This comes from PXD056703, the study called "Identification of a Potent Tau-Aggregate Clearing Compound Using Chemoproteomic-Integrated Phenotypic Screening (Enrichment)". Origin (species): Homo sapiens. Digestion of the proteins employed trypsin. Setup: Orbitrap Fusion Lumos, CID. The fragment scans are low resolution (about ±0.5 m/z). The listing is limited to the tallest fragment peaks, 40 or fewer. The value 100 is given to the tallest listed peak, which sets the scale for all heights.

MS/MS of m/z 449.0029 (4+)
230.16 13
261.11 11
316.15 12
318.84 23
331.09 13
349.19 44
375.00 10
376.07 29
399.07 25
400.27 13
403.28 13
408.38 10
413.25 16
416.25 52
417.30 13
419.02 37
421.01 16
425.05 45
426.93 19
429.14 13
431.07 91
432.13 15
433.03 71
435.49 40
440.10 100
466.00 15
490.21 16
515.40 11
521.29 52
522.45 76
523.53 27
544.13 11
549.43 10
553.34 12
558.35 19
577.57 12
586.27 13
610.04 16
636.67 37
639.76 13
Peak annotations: 416.25 is y4; 515.40 is y5; 408.38 is y7^2; 466.00 is y8^2; 522.45 is y9^2; 586.27 is y10^2; 636.67 is y11^2; 425.05 is y11^3; 521.29 is b2; 558.35 is b7^2; 639.76 is b8^2; 417.30 is y4+i
Likeliest peptide: YK[+229.1629]TQIDHYVGIAR, very strong
Modifications: a TMT 6/10/11-plex tag on K2; Explained intensity: 33%; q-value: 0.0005; Source protein: Reticulon-3 (RTN3, O95197); Location: 997-1009; Order not shown by the fragments: Y1-K2, G10-R13